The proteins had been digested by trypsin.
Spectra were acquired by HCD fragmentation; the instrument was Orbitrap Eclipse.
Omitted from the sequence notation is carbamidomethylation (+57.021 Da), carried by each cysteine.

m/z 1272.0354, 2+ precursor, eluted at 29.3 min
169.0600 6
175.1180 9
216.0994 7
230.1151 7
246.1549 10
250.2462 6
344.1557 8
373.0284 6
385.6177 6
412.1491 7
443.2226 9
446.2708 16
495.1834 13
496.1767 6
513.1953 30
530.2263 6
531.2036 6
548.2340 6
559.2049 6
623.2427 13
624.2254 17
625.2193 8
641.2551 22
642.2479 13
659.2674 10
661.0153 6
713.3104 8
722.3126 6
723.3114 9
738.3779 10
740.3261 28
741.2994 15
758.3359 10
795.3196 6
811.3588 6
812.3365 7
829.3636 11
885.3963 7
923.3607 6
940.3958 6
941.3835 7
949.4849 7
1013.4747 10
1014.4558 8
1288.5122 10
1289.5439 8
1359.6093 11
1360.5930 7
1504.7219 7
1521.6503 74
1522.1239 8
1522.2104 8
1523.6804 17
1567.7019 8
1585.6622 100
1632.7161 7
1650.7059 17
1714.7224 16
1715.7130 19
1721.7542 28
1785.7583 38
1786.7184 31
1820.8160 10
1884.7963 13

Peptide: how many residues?
22 residues in total.

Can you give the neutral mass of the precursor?
2542.056 Da. Working: subtract the proton mass 1.00728 from the m/z, then multiply by 2.

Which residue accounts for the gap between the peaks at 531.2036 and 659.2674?
The observed gap, 128.0638, agrees with the residue mass of glutamine (Q), 128.0586.

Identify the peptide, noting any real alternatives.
{"EGENTQVAEPEACDQM[Oxidation]YESLAR": "very high, 99%"}

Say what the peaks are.
m/z 169.0600: b2-H2O
m/z 175.1180: y1
m/z 216.0994: internal-NT
m/z 230.1151: internal-TQ
m/z 246.1549: y2
m/z 344.1557: internal-NTQ
m/z 412.1491: b4-H2O
m/z 443.2226: internal-NTQV
m/z 446.2708: y4
m/z 513.1953: b5-H2O
m/z 531.2036: b5
m/z 641.2551: b6-H2O
m/z 642.2479: b6-NH3
m/z 659.2674: b6
m/z 738.3779: y6
m/z 740.3261: b7-H2O
m/z 741.2994: b7-NH3
m/z 758.3359: b7
m/z 811.3588: b8-H2O
m/z 812.3365: b8-NH3
m/z 829.3636: b8
m/z 885.3963: y7
m/z 940.3958: b9-H2O
m/z 941.3835: b9-NH3
m/z 1013.4747: y8
m/z 1288.5122: y10
m/z 1585.6622: y13
m/z 1650.7059: y14-CH4SO
m/z 1714.7224: y14
m/z 1715.7130: y14 M+1
m/z 1785.7583: y15
m/z 1820.8160: y16-CH4SO
m/z 1884.7963: y16

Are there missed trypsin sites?
The peptide contains none.